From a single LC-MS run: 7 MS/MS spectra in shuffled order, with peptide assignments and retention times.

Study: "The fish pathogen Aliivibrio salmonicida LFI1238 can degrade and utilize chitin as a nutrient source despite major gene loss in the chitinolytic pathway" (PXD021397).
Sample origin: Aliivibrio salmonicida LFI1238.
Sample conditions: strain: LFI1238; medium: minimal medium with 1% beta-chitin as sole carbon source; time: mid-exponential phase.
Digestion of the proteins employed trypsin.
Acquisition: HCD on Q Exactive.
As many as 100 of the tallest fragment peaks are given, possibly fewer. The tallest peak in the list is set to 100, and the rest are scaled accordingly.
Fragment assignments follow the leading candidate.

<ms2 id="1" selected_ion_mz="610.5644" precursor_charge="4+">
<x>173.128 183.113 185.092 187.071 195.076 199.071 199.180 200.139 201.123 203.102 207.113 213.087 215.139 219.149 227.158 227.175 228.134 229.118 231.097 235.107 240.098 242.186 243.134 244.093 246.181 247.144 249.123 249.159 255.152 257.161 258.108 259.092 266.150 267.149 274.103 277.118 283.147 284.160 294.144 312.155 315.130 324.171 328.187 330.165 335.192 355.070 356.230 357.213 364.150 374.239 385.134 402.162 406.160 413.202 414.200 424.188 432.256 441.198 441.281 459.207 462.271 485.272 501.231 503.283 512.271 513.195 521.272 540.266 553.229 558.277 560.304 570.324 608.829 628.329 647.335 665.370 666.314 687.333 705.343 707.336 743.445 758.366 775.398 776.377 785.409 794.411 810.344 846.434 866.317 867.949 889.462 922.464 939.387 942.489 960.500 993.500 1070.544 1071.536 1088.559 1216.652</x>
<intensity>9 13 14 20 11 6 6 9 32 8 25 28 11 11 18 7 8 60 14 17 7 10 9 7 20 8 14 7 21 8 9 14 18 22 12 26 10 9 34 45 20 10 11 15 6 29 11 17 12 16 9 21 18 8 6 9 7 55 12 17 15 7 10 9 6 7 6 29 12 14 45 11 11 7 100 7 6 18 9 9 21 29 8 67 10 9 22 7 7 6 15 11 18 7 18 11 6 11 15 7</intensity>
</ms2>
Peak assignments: 173.13 -> internal TV-CO; 183.11 -> internal TV-H2O; 187.07 -> internal GE; 200.14 -> internal QV-CO; 201.12 -> internal TV; 203.10 -> a2; 213.09 -> b2-H2O; 215.14 -> internal EI-CO; 219.15 -> internal VF-CO; 228.13 -> internal QV; 229.12 -> internal VE; 231.10 -> b2; 240.10 -> internal EQ-H2O; 242.19 -> internal IK; 243.13 -> internal EI; 246.18 -> y2; 247.14 -> internal VF; 249.12 -> internal FE-CO; 257.16 -> internal KQ; 258.11 -> internal EQ; 259.09 -> internal EE; 274.10 -> internal ESG; 277.12 -> internal FE; 312.16 -> b3-H2O; 315.13 -> internal GEQ; 324.17 -> y6²⁺; 328.19 -> internal VEV; 330.17 -> b3; 356.23 -> y3-H2O; 357.21 -> y3-NH3; 374.24 -> y3; 402.16 -> internal SGEQ; 406.16 -> internal FEE; 414.20 -> internal GEQV; 424.19 -> internal FFE; 441.20 -> b4-H2O; 441.28 -> internal IKQA; 459.21 -> b4; 485.27 -> y4-H2O; 503.28 -> y4; 540.27 -> b5-H2O; 553.23 -> internal FFEE; 558.28 -> b5; 560.30 -> y5; 608.83 -> y11²⁺; 647.34 -> y6; 665.37 -> y12²⁺; 687.33 -> b6-H2O; 705.34 -> b6; 758.37 -> y7-H2O; 776.38 -> y7; 785.41 -> y14-H2O²⁺; 794.41 -> y14²⁺; 867.95 -> y15²⁺; 889.46 -> y8; 942.49 -> y9-H2O; 960.50 -> y9; 1070.54 -> y10-H2O; 1071.54 -> y10-NH3; 1088.56 -> y10; 1216.65 -> y11
Rank 1: ETVEVFFEEIKQALESGEQVK
Posterior probability: 0.99
RT: 65.7 min

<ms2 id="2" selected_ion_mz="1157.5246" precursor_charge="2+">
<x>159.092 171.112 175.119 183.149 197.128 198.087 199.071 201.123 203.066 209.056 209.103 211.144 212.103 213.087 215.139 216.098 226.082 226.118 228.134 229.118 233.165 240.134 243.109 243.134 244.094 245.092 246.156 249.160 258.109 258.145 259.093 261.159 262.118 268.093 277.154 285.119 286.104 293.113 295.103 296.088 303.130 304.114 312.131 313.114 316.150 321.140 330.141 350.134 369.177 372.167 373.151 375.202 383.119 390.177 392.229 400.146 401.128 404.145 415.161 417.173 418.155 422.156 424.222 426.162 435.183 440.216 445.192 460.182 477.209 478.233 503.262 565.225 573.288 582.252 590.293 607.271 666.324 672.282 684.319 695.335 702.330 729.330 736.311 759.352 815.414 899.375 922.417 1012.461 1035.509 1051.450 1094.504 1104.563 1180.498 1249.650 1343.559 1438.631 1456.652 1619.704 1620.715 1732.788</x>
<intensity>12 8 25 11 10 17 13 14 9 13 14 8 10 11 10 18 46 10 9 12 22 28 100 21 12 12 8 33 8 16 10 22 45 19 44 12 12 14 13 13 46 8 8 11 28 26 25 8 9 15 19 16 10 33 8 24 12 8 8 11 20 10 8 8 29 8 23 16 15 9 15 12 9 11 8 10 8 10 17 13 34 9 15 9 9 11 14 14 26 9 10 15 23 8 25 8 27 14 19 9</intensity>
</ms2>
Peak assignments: 203.07 -> b2; 303.13 -> y3-H2O; 304.11 -> y3-NH3; 312.13 -> internal NQS-H2O; 316.15 -> b3; 321.14 -> y3; 330.14 -> internal NQS; 350.13 -> internal EGY; 375.20 -> internal LFN; 390.18 -> internal FNQ; 404.15 -> internal YEE-H2O; 417.17 -> y4-H2O; 418.16 -> y4-NH3; 422.16 -> internal YEE; 424.22 -> internal YLF; 435.18 -> y4; 440.22 -> internal YLY; 445.19 -> b4; 477.21 -> internal FNQS; 478.23 -> internal KEGY; 503.26 -> internal LFNQ; 565.23 -> y5-NH3; 573.29 -> b5; 582.25 -> y5; 672.28 -> b11²⁺; 684.32 -> b6-H2O; 695.34 -> y6; 702.33 -> b6; 759.35 -> b7; 922.42 -> b8; 1051.45 -> b9; 1180.50 -> b10; 1343.56 -> b11; 1438.63 -> b12-H2O; 1456.65 -> b12; 1619.70 -> b13; 1620.72 -> b13 13C; 1732.79 -> b14
Rank 1: SDLEKEGYEEYLYLFNQSS
Posterior probability: 0.99
RT: 58.1 min

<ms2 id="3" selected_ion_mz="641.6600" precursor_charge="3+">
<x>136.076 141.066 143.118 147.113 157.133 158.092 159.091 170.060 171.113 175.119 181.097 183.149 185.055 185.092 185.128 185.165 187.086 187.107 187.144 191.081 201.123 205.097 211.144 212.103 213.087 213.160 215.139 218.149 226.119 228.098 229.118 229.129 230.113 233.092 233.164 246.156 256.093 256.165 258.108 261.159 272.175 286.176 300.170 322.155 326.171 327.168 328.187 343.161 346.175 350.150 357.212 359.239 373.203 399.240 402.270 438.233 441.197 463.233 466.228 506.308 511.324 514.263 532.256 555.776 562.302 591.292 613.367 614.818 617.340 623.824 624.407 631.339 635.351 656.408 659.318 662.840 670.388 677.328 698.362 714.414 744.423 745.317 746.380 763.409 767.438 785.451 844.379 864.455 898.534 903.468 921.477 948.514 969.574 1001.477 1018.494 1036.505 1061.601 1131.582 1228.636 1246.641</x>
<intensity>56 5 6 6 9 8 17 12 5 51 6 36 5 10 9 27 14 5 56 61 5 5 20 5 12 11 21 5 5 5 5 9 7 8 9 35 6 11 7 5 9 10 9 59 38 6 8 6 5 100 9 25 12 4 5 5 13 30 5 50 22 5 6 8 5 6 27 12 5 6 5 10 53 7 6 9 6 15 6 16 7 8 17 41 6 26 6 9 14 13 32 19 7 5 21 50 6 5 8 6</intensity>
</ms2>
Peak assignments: 136.08 -> imm Y; 157.13 -> internal IA-CO; 158.09 -> y1-NH3; 159.09 -> imm W; 175.12 -> y1; 183.15 -> internal PL-CO; 185.09 -> internal DP-CO; 185.13 -> internal IA; 185.17 -> internal LV-CO; 201.12 -> internal LD-CO; 211.14 -> internal PL; 212.10 -> internal TQ-H2O; 213.09 -> internal DP; 213.16 -> internal LV; 229.12 -> internal LD; 229.13 -> y2-NH3; 230.11 -> internal TQ; 233.16 -> internal FI-CO; 246.16 -> y2; 258.11 -> internal QE; 261.16 -> internal FI; 272.18 -> internal WL-CO; 300.17 -> internal WL; 322.16 -> a2; 326.17 -> internal DPL; 328.19 -> internal LVD; 350.15 -> b2; 359.24 -> y3; 373.20 -> y6-H2O²⁺; 399.24 -> internal WLV; 441.20 -> internal DPLD; 463.23 -> b3; 506.31 -> y4; 514.26 -> internal WLVD; 562.30 -> b4; 614.82 -> y11-H2O²⁺; 617.34 -> y5-H2O; 623.82 -> y11²⁺; 635.35 -> y5; 659.32 -> b5-H2O; 677.33 -> b5; 746.38 -> y6-NH3; 763.41 -> y6; 864.46 -> y7; 903.47 -> y8-H2O; 921.48 -> y8; 1018.49 -> y9-H2O; 1036.51 -> y9; 1131.58 -> y10-H2O; 1228.64 -> y11-H2O; 1246.64 -> y11
Rank 1: YWLVDPLDGTQEFIAR
Posterior probability: 0.99
RT: 60.4 min

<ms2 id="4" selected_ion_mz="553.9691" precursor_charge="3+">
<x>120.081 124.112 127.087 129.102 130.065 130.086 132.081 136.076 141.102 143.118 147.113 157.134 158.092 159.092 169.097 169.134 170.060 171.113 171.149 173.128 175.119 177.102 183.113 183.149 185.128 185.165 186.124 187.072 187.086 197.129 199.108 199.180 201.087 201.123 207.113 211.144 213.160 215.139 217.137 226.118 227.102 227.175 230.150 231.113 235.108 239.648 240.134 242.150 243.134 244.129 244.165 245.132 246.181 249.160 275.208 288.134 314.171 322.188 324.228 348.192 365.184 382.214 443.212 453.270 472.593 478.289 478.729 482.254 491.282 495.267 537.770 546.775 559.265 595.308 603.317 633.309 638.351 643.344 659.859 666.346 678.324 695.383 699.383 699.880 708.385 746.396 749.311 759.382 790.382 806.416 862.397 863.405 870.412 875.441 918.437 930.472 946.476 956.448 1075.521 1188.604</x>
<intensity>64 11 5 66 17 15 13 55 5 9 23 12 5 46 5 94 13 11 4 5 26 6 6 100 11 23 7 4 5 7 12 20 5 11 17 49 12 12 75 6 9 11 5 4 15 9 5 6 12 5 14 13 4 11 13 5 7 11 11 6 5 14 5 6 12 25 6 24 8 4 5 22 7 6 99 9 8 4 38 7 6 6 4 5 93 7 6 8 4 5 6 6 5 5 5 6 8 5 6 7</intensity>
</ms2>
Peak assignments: 120.08 -> imm F; 158.09 -> y1-NH3; 175.12 -> y1; 217.14 -> a2; 239.65 -> y3²⁺; 245.13 -> b2; 314.17 -> internal LEA; 322.19 -> y2; 324.23 -> internal PIL; 382.21 -> y6²⁺; 443.21 -> internal LEAE; 453.27 -> internal PILE; 472.59 -> y12³⁺; 478.29 -> y3; 482.25 -> y8²⁺; 537.77 -> y9-H2O²⁺; 546.78 -> y9²⁺; 603.32 -> y10²⁺; 633.31 -> y5-NH3; 659.86 -> y11²⁺; 699.38 -> y12-H2O²⁺; 699.88 -> y12-H2O²⁺ 13C; 708.39 -> y12²⁺; 746.40 -> y6-NH3; 875.44 -> y7-NH3; 946.48 -> y8-NH3; 1075.52 -> y9-NH3; 1188.60 -> y10-NH3
Rank 1: IMPILEAELGDRFR
Posterior probability: 0.99
Probable co-eluting peptide: GKTEM(+15.99)DALIAYLQSLGHAM(+15.99)K, 4+, precursor 553.03. Ions: 147.11 -> y1; 186.12 -> b2; 365.18 -> y3; 559.27 -> y5; 749.31 -> b7; 759.38 -> y7; 862.40 -> b8
RT: 43.0 min

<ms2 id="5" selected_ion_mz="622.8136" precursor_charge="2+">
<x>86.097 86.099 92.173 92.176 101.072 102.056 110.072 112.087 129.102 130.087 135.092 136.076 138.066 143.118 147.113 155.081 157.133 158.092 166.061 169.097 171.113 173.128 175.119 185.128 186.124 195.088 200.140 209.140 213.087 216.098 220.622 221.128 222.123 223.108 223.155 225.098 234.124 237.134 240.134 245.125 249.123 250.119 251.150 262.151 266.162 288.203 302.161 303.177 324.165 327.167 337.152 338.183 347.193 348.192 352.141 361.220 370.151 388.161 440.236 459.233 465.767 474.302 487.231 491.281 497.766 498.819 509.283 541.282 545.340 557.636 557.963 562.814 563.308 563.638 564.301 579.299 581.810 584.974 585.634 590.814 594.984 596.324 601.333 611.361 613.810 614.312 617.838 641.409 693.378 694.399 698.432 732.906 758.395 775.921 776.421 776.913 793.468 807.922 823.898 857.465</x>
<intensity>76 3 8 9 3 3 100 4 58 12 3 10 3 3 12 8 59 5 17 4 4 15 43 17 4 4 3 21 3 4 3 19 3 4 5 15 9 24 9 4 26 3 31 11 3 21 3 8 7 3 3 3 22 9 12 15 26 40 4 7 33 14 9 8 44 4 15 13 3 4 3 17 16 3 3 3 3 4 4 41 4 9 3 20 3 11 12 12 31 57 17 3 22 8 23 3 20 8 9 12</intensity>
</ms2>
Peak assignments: 86.10 -> imm L/I; 110.07 -> imm H; 112.09 -> imm R-NH3; 136.08 -> imm Y; 158.09 -> y1-NH3; 175.12 -> y1; 223.11 -> a2; 245.13 -> y2-NH3; 262.15 -> y2; 324.17 -> internal SHV; 361.22 -> y3; 370.15 -> b3-H2O; 388.16 -> b3; 459.23 -> a4; 465.77 -> y8-CH4SO²⁺; 474.30 -> y4; 487.23 -> b4; 497.77 -> y8²⁺; 509.28 -> y9-CH4SO²⁺; 541.28 -> y9²⁺; 590.81 -> precursor-CH4SO²⁺; 611.36 -> y5; 613.81 -> precursor-H2O²⁺; 694.40 -> y6-CH4SO; 758.40 -> y6; 793.47 -> y7-CH4SO; 857.47 -> y7
Rank 1: YSHVM(+15.99)HLVSR
Posterior probability: 0.99
RT: 12.9 min

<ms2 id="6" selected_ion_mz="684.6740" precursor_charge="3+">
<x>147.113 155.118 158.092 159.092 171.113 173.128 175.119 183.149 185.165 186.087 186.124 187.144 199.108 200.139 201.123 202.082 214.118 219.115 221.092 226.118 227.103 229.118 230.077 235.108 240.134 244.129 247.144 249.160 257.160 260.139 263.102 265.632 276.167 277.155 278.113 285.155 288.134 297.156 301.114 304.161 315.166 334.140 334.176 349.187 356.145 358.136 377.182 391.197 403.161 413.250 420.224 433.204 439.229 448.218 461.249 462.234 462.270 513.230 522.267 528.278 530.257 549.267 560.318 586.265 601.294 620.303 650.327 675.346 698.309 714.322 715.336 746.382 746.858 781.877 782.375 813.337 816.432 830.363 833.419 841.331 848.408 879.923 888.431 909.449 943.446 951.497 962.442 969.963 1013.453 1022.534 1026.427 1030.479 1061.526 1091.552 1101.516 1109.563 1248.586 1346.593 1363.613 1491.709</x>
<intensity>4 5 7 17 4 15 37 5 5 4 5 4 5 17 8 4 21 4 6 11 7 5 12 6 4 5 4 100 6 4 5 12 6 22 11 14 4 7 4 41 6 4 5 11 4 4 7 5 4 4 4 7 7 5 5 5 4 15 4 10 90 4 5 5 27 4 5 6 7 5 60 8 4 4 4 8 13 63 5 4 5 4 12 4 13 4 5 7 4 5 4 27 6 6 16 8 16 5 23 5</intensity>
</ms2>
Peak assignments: 158.09 -> y1-NH3; 171.11 -> internal VA; 173.13 -> internal SI-CO; 175.12 -> y1; 186.09 -> internal NA; 199.11 -> internal PE-CO; 200.14 -> internal AK; 201.12 -> internal SI; 202.08 -> internal DN-CO; 214.12 -> internal GGV; 221.09 -> internal YG; 227.10 -> internal PE; 229.12 -> internal ID; 230.08 -> internal DN; 235.11 -> internal DF-CO; 244.13 -> internal KD; 249.16 -> a2; 263.10 -> internal DF; 265.63 -> y4²⁺; 277.16 -> b2; 278.11 -> internal YGG; 285.16 -> internal GGVA; 301.11 -> internal DNA; 304.16 -> y2; 315.17 -> internal AKD; 334.14 -> internal DFA; 334.18 -> b3; 356.15 -> internal PEE; 377.18 -> internal YGGV; 391.20 -> b4; 433.20 -> y3; 462.23 -> internal AKDF; 513.23 -> y4-NH3; 530.26 -> y4; 601.29 -> y5; 698.31 -> y6-NH3; 715.34 -> y6; 781.88 -> y14²⁺; 782.38 -> y14²⁺ 13C; 813.34 -> y7-NH3; 830.36 -> y7; 879.92 -> y17-NH3²⁺; 888.43 -> y17²⁺; 943.45 -> y8; 951.50 -> b9; 969.96 -> y18²⁺; 1013.45 -> y9-NH3; 1022.53 -> b10; 1030.48 -> y9; 1091.55 -> b11-H2O; 1101.52 -> y10; 1109.56 -> b11; 1248.59 -> y11; 1346.59 -> y12-NH3; 1363.61 -> y12; 1491.71 -> y13
Rank 1: IYGGVAKDFASIDNAPEER
Posterior probability: 0.99
RT: 29.7 min

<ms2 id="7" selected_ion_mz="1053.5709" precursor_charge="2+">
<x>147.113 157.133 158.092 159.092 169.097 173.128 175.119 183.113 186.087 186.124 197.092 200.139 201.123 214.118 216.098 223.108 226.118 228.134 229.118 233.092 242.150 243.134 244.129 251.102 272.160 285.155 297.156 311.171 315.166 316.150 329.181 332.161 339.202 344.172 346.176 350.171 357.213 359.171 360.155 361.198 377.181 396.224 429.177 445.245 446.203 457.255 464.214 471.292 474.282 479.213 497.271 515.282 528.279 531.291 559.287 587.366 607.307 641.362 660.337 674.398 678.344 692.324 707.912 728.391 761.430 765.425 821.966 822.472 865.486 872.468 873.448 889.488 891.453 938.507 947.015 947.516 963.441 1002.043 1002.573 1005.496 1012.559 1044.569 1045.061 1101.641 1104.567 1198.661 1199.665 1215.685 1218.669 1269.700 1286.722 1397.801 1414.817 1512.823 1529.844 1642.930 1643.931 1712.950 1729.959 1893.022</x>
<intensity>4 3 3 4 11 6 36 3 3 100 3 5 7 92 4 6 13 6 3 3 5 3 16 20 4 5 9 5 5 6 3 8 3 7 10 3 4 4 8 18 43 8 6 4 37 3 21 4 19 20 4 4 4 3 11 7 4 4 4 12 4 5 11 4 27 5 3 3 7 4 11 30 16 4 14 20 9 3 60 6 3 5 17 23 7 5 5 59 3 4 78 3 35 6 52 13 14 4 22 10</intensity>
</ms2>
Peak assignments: 158.09 -> y1-NH3; 159.09 -> imm W; 173.13 -> internal SI-CO; 175.12 -> y1; 183.11 -> internal SI-H2O; 186.09 -> internal AN; 186.12 -> a2; 197.09 -> b2-NH3; 200.14 -> internal KA; 201.12 -> internal SI; 214.12 -> b2; 216.10 -> internal QS; 223.11 -> internal YS-CO; 229.12 -> internal ID; 233.09 -> internal YS-H2O; 242.15 -> internal LQ; 244.13 -> internal DK; 251.10 -> internal YS; 285.16 -> internal ANV; 311.17 -> internal LQS-H2O; 315.17 -> internal DKA; 316.15 -> internal SID; 329.18 -> internal LQS; 332.16 -> internal VYS-H2O; 344.17 -> y2-NH3; 350.17 -> internal VYS; 357.21 -> internal IDK; 359.17 -> b3-H2O; 360.16 -> b3-NH3; 361.20 -> y2; 377.18 -> b3; 446.20 -> b4-H2O; 457.26 -> y3-NH3; 464.21 -> b4; 474.28 -> y3; 479.21 -> internal YSID; 559.29 -> b5-H2O; 587.37 -> y4; 674.40 -> y5; 692.32 -> b6; 707.91 -> y12²⁺; 761.43 -> y6; 765.43 -> y13²⁺; 821.97 -> y14²⁺; 822.47 -> y14²⁺ 13C; 865.49 -> y15²⁺; 872.47 -> y7-NH3; 873.45 -> b8-H2O; 889.49 -> y7; 891.45 -> b8; 938.51 -> y16-NH3²⁺; 947.02 -> y16²⁺; 947.52 -> y16²⁺ 13C; 1002.57 -> y8; 1005.50 -> b9; 1044.57 -> precursor-H2O²⁺; 1045.06 -> precursor-NH3²⁺; 1101.64 -> y9; 1104.57 -> b10; 1198.66 -> y10-NH3; 1199.67 -> y10-NH3 13C; 1215.69 -> y10; 1269.70 -> y11-NH3; 1286.72 -> y11; 1397.80 -> y12-NH3; 1414.82 -> y12; 1512.82 -> y13-NH3; 1529.84 -> y13; 1642.93 -> y14; 1643.93 -> y14 13C; 1729.96 -> y15; 1893.02 -> y16
Rank 1: NVYSIDKANVLQSSILWR
Posterior probability: 0.99
RT: 43.3 min